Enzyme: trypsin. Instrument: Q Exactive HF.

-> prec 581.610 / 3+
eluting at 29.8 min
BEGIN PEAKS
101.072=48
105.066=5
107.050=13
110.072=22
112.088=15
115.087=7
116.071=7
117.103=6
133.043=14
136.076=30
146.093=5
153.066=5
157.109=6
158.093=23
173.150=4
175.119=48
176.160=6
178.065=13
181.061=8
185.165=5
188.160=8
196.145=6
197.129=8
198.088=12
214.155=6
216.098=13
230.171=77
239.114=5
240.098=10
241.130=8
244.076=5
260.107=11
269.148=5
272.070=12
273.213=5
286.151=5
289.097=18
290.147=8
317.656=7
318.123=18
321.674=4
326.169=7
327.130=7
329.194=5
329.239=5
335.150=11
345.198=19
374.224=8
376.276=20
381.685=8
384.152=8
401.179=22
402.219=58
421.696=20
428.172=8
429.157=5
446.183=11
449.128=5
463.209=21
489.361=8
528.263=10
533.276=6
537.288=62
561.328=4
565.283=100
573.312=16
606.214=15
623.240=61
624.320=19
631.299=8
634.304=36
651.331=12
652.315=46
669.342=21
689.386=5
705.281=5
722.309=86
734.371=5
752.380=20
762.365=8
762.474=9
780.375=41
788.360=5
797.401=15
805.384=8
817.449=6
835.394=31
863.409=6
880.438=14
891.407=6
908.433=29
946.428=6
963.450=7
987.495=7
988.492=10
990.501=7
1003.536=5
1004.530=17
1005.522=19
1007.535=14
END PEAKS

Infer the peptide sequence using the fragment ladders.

Precursor: m/z 581.610; charge: 3+; neutral mass: 1741.808 Da.

With water plus a proton (19.018) as the starting point, the y ladder from the C-terminus reads:
y1 175.119: +156.101 = R
y2 335.150: +160.031 = C(+57.02)
y3 463.209: +128.059 = Q
y4 623.240: +160.031 = C(+57.02)
y5 722.309: +99.069 = V
y6 835.394: +113.085 = L/I
y7 963.450: +128.056 = Q
Subtracting the last y ion from MH+: 779.37 = a gap (residues unknown)

b ladder, starting at 1.007 for a proton, read from the N-terminus:
b1 345.198: +344.191 = D with the terminal +229.16
b2 402.219: +57.021 = G
b3 565.283: +163.064 = Y
b4 652.315: +87.032 = S
b5 780.375: +128.060 = Q
b6 908.433: +128.058 = Q

Peptide: (tmt)-DGYSQQIVC(cam)QC(cam)R | calculated mass: 1741.808 Da. These steps cannot tell L from I.

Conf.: 99%
Ions assigned: 101.072 [imm(Q)]; 112.088 [imm(R-NH3)]; 133.043 [imm(C(cam))]; 136.076 [imm(Y)]; 157.109 [y1-H2O]; 158.093 [y1-NH3]; 175.119 [y1]; 198.088 [internal-SQ-H2O]; 216.098 [internal-SQ]; 230.171 [cleaved tag]; 260.107 [internal-VC(cam)]; 289.097 [internal-C(cam)Q]; 318.123 [y2-NH3]; 335.150 [y2]; 345.198 [b1]; 374.224 [a2]; 402.219 [b2]; 446.183 [y3-NH3]; 449.128 [internal-C(cam)QC(cam)]; 463.209 [y3]; 537.288 [a3]; 565.283 [b3]; 606.214 [y4-NH3]; 623.240 [y4]; 624.320 [a4]; 634.304 [b4-H2O]; 652.315 [b4]; 705.281 [y5-NH3]; 722.309 [y5]; 752.380 [a5]; 762.365 [b5-H2O]; 780.375 [b5]; 835.394 [y6]; 880.438 [a6]; 891.407 [b6-NH3]; 908.433 [b6]; 946.428 [y7-NH3]; 963.450 [y7]